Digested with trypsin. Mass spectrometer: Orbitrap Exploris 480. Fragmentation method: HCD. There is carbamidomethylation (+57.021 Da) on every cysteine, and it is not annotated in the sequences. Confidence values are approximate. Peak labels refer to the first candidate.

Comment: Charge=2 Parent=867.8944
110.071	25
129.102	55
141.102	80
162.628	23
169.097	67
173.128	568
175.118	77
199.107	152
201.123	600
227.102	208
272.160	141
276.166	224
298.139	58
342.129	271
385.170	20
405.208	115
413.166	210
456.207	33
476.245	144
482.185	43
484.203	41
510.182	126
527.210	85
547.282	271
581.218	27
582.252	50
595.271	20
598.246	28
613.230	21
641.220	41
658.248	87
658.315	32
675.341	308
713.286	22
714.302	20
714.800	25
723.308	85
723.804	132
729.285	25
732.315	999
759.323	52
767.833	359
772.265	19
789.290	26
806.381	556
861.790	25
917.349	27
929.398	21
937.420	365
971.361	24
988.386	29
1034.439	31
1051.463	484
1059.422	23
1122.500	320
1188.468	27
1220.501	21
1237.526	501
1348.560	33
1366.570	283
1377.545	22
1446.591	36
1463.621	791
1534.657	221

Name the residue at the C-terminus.
Arginine [R].

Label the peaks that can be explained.
732.315 is y13^2+, 1463.621 is y13, 201.123 is b2, 173.128 is a2, 806.381 is y7, 1237.526 is y11, 1051.463 is y9, 937.420 is y8, 767.833 is y14^2+, 1122.500 is y10, 675.341 is y6, 1366.570 is y12, 342.129 is int PED, 547.282 is y5, 276.166 is y2, 1534.657 is y14, 413.166 is int APED, 227.102 is int PE, 199.107 is int PE-CO, 476.245 is y4, 272.160 is b3, 723.804 is y13-NH3^2+, 405.208 is y3, 658.248 is int PEDANM, 527.210 is int PEDAN, 723.308 is y13-H2O^2+, 141.102 is int AP-CO, 175.118 is y1, 169.097 is int AP, 298.139 is int APE, 759.323 is y14-NH3^2+, 1446.591 is y13-NH3, 1348.560 is y12-H2O, 658.315 is y6-NH3, 1034.439 is y9-NH3, 929.398 is b9, 1220.501 is y11-NH3, 595.271 is b6-H2O

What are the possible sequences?
TVAPEDANMMQAAETR, probability 99%

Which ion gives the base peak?
The m/z 732.315 peak is y13^2+, meaning the last 13 residues (PEDANMMQAAETR), charge 2+.